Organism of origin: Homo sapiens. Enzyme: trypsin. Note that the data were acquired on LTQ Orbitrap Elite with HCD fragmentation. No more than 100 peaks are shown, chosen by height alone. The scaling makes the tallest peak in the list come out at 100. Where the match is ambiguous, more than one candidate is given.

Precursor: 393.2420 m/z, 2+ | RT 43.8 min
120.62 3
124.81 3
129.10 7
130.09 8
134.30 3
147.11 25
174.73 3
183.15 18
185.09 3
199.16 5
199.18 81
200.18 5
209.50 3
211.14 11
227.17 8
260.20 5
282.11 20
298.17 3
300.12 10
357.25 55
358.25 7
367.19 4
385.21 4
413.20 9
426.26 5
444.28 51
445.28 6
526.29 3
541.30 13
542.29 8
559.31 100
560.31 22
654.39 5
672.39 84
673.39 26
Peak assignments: 129.10 (y1-H2O) | 130.09 (y1-NH3) | 147.11 (y1) | 183.15 (internal PI-CO) | 185.09 (internal SP) | 199.18 (a2) | 200.18 (a2 isotope) | 211.14 (internal PI) | 227.17 (b2) | 260.20 (y2) | 282.11 (internal DSP-H2O) | 298.17 (internal SPI) | 300.12 (internal DSP) | 357.25 (y3) | 358.25 (y3 isotope) | 413.20 (internal LDSP) | 444.28 (y4) | 445.28 (y4 isotope) | 541.30 (y5-H2O) | 559.31 (y5) | 560.31 (y5 isotope) | 654.39 (y6-H2O) | 672.39 (y6) | 673.39 (y6 isotope)
Best match: LLDSPIK (99%)
PTMs: none; Precursor error: -0.0 ppm; Backbone bonds with an ion: 6 of 6; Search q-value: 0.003; Measured neutral mass: 784.469 Da; Specificity: one end was not made by the enzyme; Order taken from the database: none